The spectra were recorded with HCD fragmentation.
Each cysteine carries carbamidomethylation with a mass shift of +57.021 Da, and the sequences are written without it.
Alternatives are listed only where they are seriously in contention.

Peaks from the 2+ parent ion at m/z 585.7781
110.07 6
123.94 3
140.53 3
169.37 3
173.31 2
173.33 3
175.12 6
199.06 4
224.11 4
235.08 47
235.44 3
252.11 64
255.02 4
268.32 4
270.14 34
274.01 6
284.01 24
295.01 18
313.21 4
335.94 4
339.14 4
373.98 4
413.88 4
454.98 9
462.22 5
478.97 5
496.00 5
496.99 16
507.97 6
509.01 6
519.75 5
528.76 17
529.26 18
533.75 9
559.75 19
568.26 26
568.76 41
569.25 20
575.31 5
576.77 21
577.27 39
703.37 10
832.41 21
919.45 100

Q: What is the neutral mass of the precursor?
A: 1169.542 Da; that is (m/z − 1.00728) times 2.

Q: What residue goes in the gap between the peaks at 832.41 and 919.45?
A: The separation is 87.04, consistent with serine (S) at residue mass 87.03.

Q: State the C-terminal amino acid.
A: R (arginine).

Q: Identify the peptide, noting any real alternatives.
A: NHSEQLSAER 99%

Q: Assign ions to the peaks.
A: [(110.07, "Imm-H"), (175.12, "y1"), (224.11, "a2"), (235.08, "b2-NH3"), (252.11, "b2"), (339.14, "b3"), (462.22, "y4"), (519.75, "y9-H2O(2+)"), (528.76, "y9(2+)"), (529.26, "y9(2+) 13C"), (575.31, "y5"), (576.77, "precursor-H2O(2+)"), (577.27, "precursor-NH3(2+)"), (703.37, "y6"), (832.41, "y7"), (919.45, "y8")]

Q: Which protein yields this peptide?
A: Beta-taxilin (TXLNB, Q8N3L3), residues 4 to 13.

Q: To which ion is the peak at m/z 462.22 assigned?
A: The identity of the m/z 462.22 peak is y4: the last 4 residues (SAER), charge 1+.

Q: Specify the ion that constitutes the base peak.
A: What appears at m/z 919.45 is y8, namely the last 8 residues (SEQLSAER), charge 1+.

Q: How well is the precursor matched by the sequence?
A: We calculate m/z 585.7785, so the error is -0.7 ppm.